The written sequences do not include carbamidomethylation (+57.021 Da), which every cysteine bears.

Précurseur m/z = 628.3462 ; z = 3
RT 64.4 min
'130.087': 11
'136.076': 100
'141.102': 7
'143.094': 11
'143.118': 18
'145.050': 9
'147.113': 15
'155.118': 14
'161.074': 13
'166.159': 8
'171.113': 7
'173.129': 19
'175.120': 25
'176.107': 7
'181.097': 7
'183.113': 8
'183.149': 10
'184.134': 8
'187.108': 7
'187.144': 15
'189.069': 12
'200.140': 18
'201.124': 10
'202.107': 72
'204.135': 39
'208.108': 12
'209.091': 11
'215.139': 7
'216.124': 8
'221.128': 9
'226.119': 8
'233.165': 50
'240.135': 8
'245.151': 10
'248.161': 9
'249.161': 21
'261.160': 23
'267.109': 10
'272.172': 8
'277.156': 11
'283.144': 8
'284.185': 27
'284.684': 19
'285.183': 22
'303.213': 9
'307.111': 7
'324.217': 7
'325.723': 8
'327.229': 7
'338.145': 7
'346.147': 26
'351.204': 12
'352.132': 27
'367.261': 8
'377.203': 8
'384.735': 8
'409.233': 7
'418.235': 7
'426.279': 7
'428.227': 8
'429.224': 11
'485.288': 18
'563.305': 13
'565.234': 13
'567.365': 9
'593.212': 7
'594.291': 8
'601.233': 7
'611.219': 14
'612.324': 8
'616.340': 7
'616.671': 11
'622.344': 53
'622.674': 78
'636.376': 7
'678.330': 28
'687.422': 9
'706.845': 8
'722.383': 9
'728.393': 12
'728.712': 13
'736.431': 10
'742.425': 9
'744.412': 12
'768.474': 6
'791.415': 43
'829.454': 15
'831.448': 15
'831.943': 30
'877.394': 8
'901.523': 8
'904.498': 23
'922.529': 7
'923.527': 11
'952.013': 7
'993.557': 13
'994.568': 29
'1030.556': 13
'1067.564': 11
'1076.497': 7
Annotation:
622.674 → p-NH3^3
622.344 → p-H2O^3
204.135 → y2
831.943 → b15-NH3^2
147.113 → y1
829.454 → y15^2
831.448 → b15-H2O^2
1030.556 → y9
744.412 → y13^2
208.108 → b2-H2O
209.091 → b2-NH3
130.087 → y1-NH3
722.383 → b7-H2O
687.422 → y6
226.119 → b2
901.523 → y8
428.227 → internal RVDG
594.291 → b6-H2O
384.735 → y7-H2O^2
283.144 → b3
187.108 → y2-NH3
636.376 → y11^2
418.235 → y4
768.474 → y7-H2O
Putative peptide: QPGLTDKIEDVLRVDGK
Confidence: 99%
Other candidates: none
PTMs: none | Elemental formula: C81H139N23O28 | Bonds covered: 10 of 16 | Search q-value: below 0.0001 | Order not fixed by the main ion series: Q1-P2, T5-D6, K7-I8, D10-V11, L12-R13, V14-D15

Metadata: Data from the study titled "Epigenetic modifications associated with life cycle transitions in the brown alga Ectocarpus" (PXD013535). The sample is from Ectocarpus siliculosus. Sample conditions: strain: Ec32; material: histones from isolated nuclei; extract: acid-extracted histones, SDS-PAGE gel band, protease digest. The digesting enzyme was trypsin. The fragmentation method was HCD, and the measurements were made on Q Exactive HF-X.